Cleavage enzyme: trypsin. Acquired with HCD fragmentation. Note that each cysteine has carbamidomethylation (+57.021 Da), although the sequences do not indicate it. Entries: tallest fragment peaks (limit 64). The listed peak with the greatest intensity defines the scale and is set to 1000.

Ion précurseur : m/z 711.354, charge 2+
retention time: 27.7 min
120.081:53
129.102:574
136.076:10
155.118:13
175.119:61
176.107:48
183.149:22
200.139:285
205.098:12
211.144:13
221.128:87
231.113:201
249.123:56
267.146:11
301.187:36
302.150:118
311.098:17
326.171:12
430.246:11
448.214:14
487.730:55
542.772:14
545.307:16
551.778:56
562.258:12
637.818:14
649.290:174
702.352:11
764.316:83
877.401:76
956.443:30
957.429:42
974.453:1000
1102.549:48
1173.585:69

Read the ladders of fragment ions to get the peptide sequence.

Precursor at m/z 711.354 and 2+, hence neutral mass 1420.693 Da.

y series from the C-terminal end, starting value H2O + H+ (19.018):
y1 175.119: +156.101 = R
y(n) 448.214: +273.095 = a gap that could be C(+57.02) + L/I, or S + W
y(n) 562.258: +114.044 = N
y(n) 649.290: +87.032 = S
y(n) 764.316: +115.026 = D
y(n) 877.401: +113.085 = L/I
y(n) 974.453: +97.052 = P
y(n) 1102.549: +128.096 = K
y(n) 1173.585: +71.036 = A
Remaining mass between the last y ion and MH+: 248.12 = a gap that could be F + T

In the b series, reading runs from the N-terminus and begins at a proton (1.007):
b2 249.123: +248.116 = a gap that could be F + T
b(n) 545.307: +296.184 = residues not identified by this step

From these steps alone: (248.116 Da)AKPLDSN(273.095 Da)R. Any L could be I.

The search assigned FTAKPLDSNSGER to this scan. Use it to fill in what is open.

248.116: FT, 248.116 by calculation
273.095: SGE, 273.096 by calculation
Its calculated mass is 1420.695 Da, and the precursor gives 1420.693.

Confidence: 99%
Matched peaks: 120.081: Imm-F | 175.119: y1 | 183.149: internal PL-CO | 200.139: internal AK | 211.144: internal PL | 221.128: a2 | 231.113: b2-H2O | 249.123: b2 | 301.187: internal TAK | 302.150: b3-H2O | 326.171: internal PLD | 430.246: b4-H2O | 448.214: y4 | 487.730: y9^2 | 542.772: y10-H2O^2 | 545.307: b5 | 551.778: y10^2 | 562.258: y5 | 637.818: y12^2 | 649.290: y6 | 702.352: p-H2O^2 | 764.316: y7 | 877.401: y8 | 956.443: y9-H2O | 957.429: y9-NH3 | 974.453: y9 | 1102.549: y10 | 1173.585: y11